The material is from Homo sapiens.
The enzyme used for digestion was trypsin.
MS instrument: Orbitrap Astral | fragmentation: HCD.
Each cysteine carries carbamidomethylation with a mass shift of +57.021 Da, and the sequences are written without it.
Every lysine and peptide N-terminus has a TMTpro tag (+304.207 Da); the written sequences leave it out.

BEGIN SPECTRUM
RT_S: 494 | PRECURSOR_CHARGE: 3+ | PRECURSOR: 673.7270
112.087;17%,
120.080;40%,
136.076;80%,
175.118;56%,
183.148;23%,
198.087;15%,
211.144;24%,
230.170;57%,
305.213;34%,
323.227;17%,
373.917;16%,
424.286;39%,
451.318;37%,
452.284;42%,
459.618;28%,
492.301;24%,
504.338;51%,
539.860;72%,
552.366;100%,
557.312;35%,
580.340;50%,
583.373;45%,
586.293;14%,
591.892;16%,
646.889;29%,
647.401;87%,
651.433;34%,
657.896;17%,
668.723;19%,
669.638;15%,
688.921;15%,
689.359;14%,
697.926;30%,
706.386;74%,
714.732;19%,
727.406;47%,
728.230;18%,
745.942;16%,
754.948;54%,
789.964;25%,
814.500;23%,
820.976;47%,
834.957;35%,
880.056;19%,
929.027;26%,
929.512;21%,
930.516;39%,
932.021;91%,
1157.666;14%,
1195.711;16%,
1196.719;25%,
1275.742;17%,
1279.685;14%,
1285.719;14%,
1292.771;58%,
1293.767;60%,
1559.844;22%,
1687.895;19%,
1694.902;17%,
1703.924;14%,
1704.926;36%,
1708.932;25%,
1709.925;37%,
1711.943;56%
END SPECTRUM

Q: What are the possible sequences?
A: FQFPGKPGIYTR
How sure: very strong, 99%
Competing matches: none in contention

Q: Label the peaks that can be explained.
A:
136.076  imm Y
706.386  y6
1293.767  y9 13C
1292.771  y9
175.118  y1
580.340  b2
727.406  b3
452.284  b1
120.080  imm F
424.286  a1
305.213  whole tag
646.889  y9(2+)
112.087  imm R-NH3
1275.742  y9-NH3
1195.711  y8
689.359  y6-NH3

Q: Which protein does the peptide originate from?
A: Apolipoprotein B-100 (APOB, P04114), residues 4202 to 4213.

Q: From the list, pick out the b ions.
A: b1, b2 and b3.